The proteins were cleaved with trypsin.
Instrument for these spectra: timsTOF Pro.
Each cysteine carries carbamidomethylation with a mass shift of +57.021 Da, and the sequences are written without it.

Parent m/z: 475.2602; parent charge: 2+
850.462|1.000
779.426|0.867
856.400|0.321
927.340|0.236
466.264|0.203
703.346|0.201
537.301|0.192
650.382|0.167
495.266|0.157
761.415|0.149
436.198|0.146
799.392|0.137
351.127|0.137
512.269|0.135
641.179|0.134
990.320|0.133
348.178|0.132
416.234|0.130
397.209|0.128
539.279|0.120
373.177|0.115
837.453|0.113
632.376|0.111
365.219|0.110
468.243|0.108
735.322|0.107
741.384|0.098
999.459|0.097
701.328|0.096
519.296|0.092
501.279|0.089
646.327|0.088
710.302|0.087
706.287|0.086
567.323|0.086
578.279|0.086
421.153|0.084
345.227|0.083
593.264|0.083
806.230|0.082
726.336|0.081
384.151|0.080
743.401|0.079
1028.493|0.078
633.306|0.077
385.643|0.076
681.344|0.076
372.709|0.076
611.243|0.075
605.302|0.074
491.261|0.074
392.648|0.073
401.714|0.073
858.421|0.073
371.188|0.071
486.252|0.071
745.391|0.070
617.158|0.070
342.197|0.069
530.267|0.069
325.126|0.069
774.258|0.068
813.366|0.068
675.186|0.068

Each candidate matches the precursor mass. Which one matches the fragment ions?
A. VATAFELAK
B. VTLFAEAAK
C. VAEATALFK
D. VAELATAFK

VAELATAFK (D).

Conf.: strong
Peak annotations: {"365.219": "y3", "466.264": "y4", "537.301": "y5", "650.382": "y6", "779.426": "y7", "850.462": "y8", "632.376": "y6-H2O", "761.415": "y7-H2O"}